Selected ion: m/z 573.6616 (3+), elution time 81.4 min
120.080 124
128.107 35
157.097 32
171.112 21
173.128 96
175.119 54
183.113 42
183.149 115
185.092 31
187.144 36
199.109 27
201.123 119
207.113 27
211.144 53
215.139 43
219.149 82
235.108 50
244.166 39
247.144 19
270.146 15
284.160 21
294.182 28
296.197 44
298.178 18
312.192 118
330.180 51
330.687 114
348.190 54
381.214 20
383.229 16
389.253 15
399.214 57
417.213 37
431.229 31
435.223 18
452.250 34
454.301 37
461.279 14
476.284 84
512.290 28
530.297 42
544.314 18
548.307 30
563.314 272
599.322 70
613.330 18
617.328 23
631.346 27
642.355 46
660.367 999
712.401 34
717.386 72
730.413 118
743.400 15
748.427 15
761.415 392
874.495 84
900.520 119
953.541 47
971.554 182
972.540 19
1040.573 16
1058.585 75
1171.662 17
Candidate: VTLSFLSPITPSSTLR
Reliability: 99%
Modified residues: none | Formula: C78H131N19O24 | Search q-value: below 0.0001 | Source protein: Glutaminase A (SMACR_02525, A0A8S8ZQD4) | Protein positions: 121-136 | Species: Sordaria macrospora | Order not shown by the fragments: V1-T2, L3-F5, T14-L15
What each peak is: imm. F = 120.080, internal SP-CO = 157.097, internal TP-CO = 171.112, a2 = 173.128, y1 = 175.119, b2-H2O = 183.113, internal PI-CO = 183.149, internal SP = 185.092, internal TL-CO = 187.144, internal TP = 199.109, b2 = 201.123, internal SF-CO = 207.113, internal PI = 211.144, internal TL = 215.139, internal SF = 235.108, internal PIT-H2O = 294.182, b3-H2O = 296.197, internal LSP = 298.178, internal PIT = 312.192, internal LSF-H2O = 330.180, y6^2 = 330.687, internal LSF = 348.190, y7^2 = 381.214, b4-H2O = 383.229, y3 = 389.253, internal SFLS = 435.223, internal LSFL = 461.279, y4 = 476.284, b5-H2O = 530.297, b5 = 548.307, y5 = 563.314, y6-H2O = 642.355, y6 = 660.367, b7-H2O = 730.413, y7-H2O = 743.400, b7 = 748.427, y7 = 761.415, y8 = 874.495, y9-H2O = 953.541, y9 = 971.554, y10-H2O = 1040.573, y10 = 1058.585, y11 = 1171.662

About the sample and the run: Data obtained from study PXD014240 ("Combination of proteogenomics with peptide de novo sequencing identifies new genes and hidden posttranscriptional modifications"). Derived from Sordaria macrospora. The sample: strain: R19027 (wild type); genotype: wild type; genome: PRJNA391581; material: mycelium; time: 7 days; medium: BMM liquid medium; method: trypsin digestion, pH 8. Digestion was done with trypsin.